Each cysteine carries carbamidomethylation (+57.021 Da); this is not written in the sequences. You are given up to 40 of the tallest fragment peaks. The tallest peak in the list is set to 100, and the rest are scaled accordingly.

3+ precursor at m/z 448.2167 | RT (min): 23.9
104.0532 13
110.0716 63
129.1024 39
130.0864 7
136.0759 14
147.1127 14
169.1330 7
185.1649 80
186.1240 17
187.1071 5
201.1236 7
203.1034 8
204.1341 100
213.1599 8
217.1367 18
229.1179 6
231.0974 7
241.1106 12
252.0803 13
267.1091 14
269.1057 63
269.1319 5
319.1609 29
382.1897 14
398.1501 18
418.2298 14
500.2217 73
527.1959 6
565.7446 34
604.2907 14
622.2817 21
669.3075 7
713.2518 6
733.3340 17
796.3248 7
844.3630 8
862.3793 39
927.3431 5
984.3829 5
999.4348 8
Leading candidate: VIMHEEGEVDGK
Certainty: 0.99
Other candidates: none close
Mass error: +3.6 ppm; Matched intensity: 87%; Source protein: Vinculin (VCL, P18206); Precursor neutral mass: 1341.628 Da
Peak identities: {"imm(M)": 104.0532, "imm(H)": 110.0716, "y1-H2O": 129.1024, "y1-NH3": 130.0864, "y1": 147.1127, "a2": 185.1649, "y2-H2O": 186.1240, "y2-NH3": 187.1071, "int. EV-CO": 201.1236, "y2": 204.1341, "b2": 213.1599, "int. EV": 229.1179, "int. MH-CO": 241.1106, "int. HE": 267.1091, "int. MH": 269.1057, "y3": 319.1609, "int. IMH": 382.1897, "int. MHE": 398.1501, "y4": 418.2298, "y9++": 500.2217, "y10++": 565.7446, "y6": 604.2907, "y11++": 622.2817, "y7": 733.3340, "y8-H2O": 844.3630, "y8": 862.3793, "y9": 999.4348}

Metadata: The origin of the sample is Homo sapiens. Recorded for this sample: material: peripheral blood mononuclear cell nuclear extract; treatment: none (nuclear proteome); extract: nuclear extract, FASP digest; method: label-free, SAX fractionation; fraction: SAX pH 6. These are HCD spectra.